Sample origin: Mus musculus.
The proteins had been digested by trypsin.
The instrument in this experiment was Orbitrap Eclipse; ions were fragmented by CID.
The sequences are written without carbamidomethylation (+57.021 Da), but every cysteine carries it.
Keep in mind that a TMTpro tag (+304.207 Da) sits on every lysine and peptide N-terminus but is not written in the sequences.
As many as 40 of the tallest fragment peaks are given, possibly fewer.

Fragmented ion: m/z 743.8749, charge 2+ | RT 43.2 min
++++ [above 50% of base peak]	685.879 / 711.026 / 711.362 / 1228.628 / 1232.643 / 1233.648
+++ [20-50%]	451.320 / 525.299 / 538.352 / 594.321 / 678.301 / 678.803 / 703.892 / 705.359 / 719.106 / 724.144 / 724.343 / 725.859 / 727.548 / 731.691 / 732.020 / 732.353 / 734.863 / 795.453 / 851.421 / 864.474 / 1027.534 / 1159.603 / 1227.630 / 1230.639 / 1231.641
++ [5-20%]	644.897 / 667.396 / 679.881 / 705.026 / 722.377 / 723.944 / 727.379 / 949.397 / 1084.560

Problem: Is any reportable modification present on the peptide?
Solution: Affirmative: phosphorylation on S3.

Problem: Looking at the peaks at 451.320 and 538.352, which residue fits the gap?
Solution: The gap is 87.032, which matches serine (S), residue mass 87.032.

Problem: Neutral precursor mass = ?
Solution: First m/z − 1.00728, then × 2: 1485.735 Da.

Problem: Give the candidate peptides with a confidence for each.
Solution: GYS(ph)QESK - 99%

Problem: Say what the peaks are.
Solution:
* 451.320 = y1
* 525.299 = b2
* 538.352 = y2
* 594.321 = b3-H3PO4
* 667.396 = y3
* 722.377 = b4-H3PO4
* 734.863 = p-H2O++
* 795.453 = y4
* 851.421 = b5-H3PO4
* 864.474 = y5-H3PO4
* 949.397 = b5
* 1027.534 = y6-H3PO4

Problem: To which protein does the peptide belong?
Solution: G-rich sequence factor 1 (Grsf1, Q8C5Q4), residues 115 to 121.